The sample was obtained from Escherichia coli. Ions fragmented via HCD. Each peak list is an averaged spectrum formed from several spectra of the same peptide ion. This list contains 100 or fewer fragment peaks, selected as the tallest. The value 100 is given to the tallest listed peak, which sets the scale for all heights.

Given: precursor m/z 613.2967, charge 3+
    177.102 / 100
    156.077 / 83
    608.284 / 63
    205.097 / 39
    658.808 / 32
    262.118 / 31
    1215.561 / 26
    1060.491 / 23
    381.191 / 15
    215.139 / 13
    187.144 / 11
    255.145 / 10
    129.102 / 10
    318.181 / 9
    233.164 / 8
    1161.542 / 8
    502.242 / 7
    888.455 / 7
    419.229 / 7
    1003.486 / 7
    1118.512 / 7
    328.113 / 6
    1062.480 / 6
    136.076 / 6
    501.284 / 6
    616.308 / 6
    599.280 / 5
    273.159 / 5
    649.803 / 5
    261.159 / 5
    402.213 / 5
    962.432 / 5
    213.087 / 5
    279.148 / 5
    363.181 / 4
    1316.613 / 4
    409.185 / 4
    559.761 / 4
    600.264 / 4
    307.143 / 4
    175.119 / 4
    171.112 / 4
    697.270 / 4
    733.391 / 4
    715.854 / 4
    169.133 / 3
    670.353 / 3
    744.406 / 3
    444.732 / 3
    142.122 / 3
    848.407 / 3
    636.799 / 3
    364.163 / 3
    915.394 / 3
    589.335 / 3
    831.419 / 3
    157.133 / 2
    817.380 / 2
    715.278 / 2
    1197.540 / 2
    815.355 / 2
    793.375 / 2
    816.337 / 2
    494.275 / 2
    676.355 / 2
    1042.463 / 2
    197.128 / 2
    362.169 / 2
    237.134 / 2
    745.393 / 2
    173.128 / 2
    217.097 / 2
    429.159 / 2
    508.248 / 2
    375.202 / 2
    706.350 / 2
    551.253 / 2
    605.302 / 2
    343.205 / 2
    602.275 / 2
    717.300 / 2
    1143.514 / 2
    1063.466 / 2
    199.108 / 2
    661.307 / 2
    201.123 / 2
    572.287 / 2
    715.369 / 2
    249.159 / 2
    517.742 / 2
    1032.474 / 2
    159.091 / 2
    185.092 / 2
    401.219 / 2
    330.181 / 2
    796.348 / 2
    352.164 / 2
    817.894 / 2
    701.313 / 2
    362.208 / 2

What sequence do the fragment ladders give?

The neutral mass is 1836.868 Da for the 3+ precursor at m/z 613.2967.

y series read C-terminus first; origin at water plus a proton (19.018):
y1 156.077: +137.059 = H
y2 255.145: +99.068 = V
y3 402.213: +147.068 = F
y4 501.284: +99.071 = V
y5 616.308: +115.024 = D
y6 744.406: +128.098 = K
y8 888.455: +144.049 = maybe G + S; order not shown
y9 1003.486: +115.031 = D
y10 1118.512: +115.026 = D
y11 1215.561: +97.049 = P
y12 1316.613: +101.052 = T
Delta (MH+ - last y): 521.26 = a stretch of undetermined residues

The b-ion series, read from the N-terminus, with a start of 1.007 (one proton):
b2 205.097: +204.090 = maybe F + G; order not shown
b3 262.118: +57.021 = G
b4 409.185: +147.067 = F

b 409.185 plus y 1316.613 differs from the neutral mass plus two protons by 113.08 = L/I

The steps fix [gap 204.090]GFLTPDD[gap 144.049]KDVFVH, where a mass stands for residues that they leave open. Each L may be isoleucine.

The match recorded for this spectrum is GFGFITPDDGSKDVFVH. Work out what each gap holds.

204.090: GF, 204.090 by calculation
144.049: GS, 144.053 by calculation
Total: 1836.868 Da calculated, 1836.868 Da from the precursor.

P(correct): 99%
Peak assignments:
  177.102 a2
  156.077 y1
  608.284 y11^2+
  205.097 b2
  658.808 y12^2+
  262.118 b3
  1215.561 y11
  381.191 a4
  215.139 int(IT)
  187.144 int(IT-28)
  255.145 y2
  318.181 int(GFI)
  233.164 int(FI-28)
  502.242 y9^2+
  888.455 y8
  419.229 int(GFIT)
  1003.486 y9
  1118.512 y10
  328.113 int(PDD)
  501.284 y4
  616.308 y5
  599.280 y11-18^2+
  273.159 int(GSK)
  649.803 y12-18^2+
  261.159 int(FI)
  402.213 y3
  213.087 int(PD)
  1316.613 y12
  409.185 b4
  559.761 y10^2+
  600.264 int(PDDGSK)
  171.112 int(TP-28)
  744.406 y6
  444.732 y8^2+
  197.128 int(IT-18)
  362.169 int(DVF)
  237.134 y2-18
  429.159 int(TPDD)
  706.350 y13-18^2+
  605.302 b6-18
  199.108 int(TP)
  185.092 int(PD-28)
  352.164 int(FGF)
  362.208 int(FIT)